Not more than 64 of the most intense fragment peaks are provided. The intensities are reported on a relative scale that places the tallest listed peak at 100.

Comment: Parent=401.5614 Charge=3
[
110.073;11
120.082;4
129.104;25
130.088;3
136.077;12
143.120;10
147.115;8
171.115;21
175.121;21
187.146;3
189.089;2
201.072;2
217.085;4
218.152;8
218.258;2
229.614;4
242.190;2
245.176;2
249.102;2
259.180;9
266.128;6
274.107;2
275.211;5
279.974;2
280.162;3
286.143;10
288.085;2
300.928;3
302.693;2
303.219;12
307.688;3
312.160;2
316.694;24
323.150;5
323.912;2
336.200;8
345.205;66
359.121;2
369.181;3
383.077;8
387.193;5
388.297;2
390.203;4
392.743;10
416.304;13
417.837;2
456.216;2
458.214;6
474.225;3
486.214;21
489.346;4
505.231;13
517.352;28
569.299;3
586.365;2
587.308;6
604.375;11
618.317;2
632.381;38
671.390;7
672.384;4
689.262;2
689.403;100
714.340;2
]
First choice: HQGYIDTIKK (confidence 0.99)
Chemical formula: C54H87N15O16
Theoretical neutral mass: 1201.6455 Da
Mass error: +14.0 ppm
Explained intensity: 20%
Bond coverage: 8 of 9
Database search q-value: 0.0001
Measured neutral mass: 1201.662 Da
Stretches of unproven order: H1-Q2
Annotated peaks:
immonium H	110.073
y1-H2O+	129.104
y1-NH3+	130.088
immonium Y	136.077
y1+	147.115
y4++	245.176
b2-NH3+	249.102
b2+	266.128
y2+	275.211
y5++	302.693
b3+	323.150
y3+	388.297
b8-NH3++	456.216
b4+	486.214
y4+	489.346
y5-H2O+	586.365
y5+	604.375

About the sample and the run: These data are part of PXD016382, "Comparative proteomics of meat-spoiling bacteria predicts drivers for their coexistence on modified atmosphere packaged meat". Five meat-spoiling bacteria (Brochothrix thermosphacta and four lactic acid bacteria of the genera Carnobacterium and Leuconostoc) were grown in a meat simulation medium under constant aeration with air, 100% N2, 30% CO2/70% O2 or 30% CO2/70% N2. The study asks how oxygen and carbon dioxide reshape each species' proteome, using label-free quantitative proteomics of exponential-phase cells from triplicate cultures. Experimental condition: material: bacterial cells; medium: meat simulation medium; time: exponential growth phase. The protease here was trypsin. Spectra were acquired by HCD fragmentation; the instrument was Q Exactive HF-X.